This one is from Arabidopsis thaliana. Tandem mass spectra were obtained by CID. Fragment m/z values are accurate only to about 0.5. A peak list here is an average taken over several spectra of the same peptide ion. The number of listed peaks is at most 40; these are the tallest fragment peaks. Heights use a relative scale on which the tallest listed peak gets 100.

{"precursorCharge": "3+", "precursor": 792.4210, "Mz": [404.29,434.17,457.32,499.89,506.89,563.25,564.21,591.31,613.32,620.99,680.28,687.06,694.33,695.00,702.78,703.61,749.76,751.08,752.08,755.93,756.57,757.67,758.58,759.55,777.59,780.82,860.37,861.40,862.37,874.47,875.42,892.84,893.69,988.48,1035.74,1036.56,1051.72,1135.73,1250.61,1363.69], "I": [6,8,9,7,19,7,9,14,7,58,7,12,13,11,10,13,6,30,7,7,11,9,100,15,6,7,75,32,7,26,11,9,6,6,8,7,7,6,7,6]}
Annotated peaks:
b1: 404.29
b6++: 499.89
b2: 564.21
y5: 591.31
b8++: 613.32
y12-H2O++: 680.28
b9++: 687.06
b10++: 751.08
y7: 777.59
y8: 874.47
y8 M+1: 875.42
b13++: 892.84
b16++: 1051.72
Peptide matches:
1. [+304.2054]-VC[+57.0215]PSHILNFQ[+0.9840]PGEAFVVR, probability 0.85
2. [+304.2054]-VC[+57.0215]PSHILN[+0.9840]FQPGEAFVVR, probability 0.10
Localization is not certain.
Formula: C101[13C]7H167N28[15N]O29S; Theoretical neutral mass: 2374.2410 Da; Explained intensity: 24%; Source protein: Beta carbonic anhydrase 4 (BCA4, Q94CE4); Organism: Arabidopsis thaliana; Stretches of unproven order: P3-I6, L7-N8, G12-E13, A14-V16, V17-R18